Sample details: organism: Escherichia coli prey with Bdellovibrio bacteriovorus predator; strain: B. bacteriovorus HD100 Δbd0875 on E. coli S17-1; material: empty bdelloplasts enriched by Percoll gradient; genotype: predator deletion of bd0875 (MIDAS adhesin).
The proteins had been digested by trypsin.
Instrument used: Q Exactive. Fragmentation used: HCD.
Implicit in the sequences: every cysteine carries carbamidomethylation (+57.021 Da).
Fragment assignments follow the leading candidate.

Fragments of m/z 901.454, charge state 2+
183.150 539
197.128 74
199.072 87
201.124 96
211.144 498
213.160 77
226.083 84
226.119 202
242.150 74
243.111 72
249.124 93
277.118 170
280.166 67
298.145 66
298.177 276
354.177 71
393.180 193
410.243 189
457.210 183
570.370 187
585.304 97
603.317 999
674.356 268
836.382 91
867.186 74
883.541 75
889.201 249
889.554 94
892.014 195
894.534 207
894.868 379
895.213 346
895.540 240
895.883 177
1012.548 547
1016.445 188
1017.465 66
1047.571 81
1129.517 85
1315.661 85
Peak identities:
int PGA	226.119
int GAL	242.150
a(2)	249.124
b(2)	277.118
int PLS-18	280.166
int PLS	298.177
y(3)	393.180
int PGALA	410.243
int PLMD	457.210
y(5)-18	585.304
y(5)	603.317
y(6)	674.356
y(10)	1012.548
y(13)	1315.661
Candidates, best first:
1. FEPLSSEPGALAPLMDK (high, 90%)
PTMs: none; Order not fixed by the main ion series: F1-E2, P3-L4, S5-E7, P8-L11, P13-L14, M15-K17